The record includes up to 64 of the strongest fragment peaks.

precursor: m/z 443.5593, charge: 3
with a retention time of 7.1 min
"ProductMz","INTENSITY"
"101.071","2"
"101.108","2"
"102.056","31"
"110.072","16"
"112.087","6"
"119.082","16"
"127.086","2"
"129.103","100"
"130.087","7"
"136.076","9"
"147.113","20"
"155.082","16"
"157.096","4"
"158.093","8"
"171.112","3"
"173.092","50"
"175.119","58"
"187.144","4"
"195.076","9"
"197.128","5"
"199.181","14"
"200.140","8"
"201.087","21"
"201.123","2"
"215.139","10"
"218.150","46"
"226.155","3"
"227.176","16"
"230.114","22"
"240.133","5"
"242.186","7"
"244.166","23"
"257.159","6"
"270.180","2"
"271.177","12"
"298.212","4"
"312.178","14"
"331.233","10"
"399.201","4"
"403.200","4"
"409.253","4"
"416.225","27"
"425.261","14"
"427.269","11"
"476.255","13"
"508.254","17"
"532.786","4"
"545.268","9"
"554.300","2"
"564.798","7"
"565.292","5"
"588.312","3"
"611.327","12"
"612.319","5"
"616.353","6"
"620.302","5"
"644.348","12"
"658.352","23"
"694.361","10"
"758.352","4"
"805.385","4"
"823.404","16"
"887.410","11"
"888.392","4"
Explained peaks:
  175.119 y1
  312.178 y2
  425.261 y3
  554.300 y4
  611.327 y5
  758.352 y6
  887.410 y7
  508.254 y8 2+
  564.798 y9 2+
  201.087 b2
  158.093 y1-NH3
  694.361 y6-CH4SO
  823.404 y7-CH4SO
  476.255 y8-CH4SO 2+
  173.092 a2
  101.108 imm K
  102.056 imm E
  110.072 imm H
  112.087 imm R-NH3
Sequences that fit:
1. AEIKEM(ox)GEIHR (99%)
Modified residues: oxidation on M6; Elemental formula: C55H93N17O19S; Theoretical neutral mass: 1327.6554 Da; Error: +0.5 ppm; Matched intensity: 38%; Cleavages seen: 9 of 10; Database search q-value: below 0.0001; Measured neutral mass: 1327.656 Da; Order taken from the database: A1-E2

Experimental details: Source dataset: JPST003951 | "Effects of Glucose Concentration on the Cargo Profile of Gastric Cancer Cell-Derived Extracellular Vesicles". In terms of species, the sample is from Mus musculus. Sample details: strain: GAN-KP gastric cancer cells; material: extracellular vesicles from conditioned medium. Digestion: trypsin. Note that the instrument was Q Exactive.